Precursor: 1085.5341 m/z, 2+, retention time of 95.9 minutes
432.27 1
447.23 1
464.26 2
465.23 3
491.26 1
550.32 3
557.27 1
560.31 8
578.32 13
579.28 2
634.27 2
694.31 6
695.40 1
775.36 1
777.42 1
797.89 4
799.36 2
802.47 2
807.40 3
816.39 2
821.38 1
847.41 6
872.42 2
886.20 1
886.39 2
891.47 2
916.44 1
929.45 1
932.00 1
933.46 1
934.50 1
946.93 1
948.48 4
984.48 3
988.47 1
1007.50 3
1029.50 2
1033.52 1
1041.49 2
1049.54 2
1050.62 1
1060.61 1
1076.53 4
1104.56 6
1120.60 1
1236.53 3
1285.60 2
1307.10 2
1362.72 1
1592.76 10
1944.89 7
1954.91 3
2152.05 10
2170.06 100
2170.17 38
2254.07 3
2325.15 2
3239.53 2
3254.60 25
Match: ILSYTPDMEISLIDDAFAR (90%)
Chemical formula: C97H152N22O32S
Theoretical neutral mass: 2169.0664 Da
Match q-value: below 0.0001
From protein: Matrix metalloproteinase-9 (mmp9, A0A8D0CVQ8)
Order taken from the database: I1-Y4, P6-E9, S11-L12, A16-R19
Interpreted peaks:
ion	m/z
y4	464.26
y5	579.28
y6	694.31
y7	807.40
y9	1007.50
y10	1120.60
y14	1592.76
y15(2+)	847.41
b5	578.32
y4-NH3	447.23
b5-H2O	560.31
a5	550.32
p-H2O(2+)	1076.53
p	2170.06

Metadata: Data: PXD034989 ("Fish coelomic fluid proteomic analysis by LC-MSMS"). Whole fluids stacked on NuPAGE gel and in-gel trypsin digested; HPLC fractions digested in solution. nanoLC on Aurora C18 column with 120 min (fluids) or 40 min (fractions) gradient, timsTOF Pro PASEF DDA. The sample was digested using trypsin. Instrument | timsTOF Pro.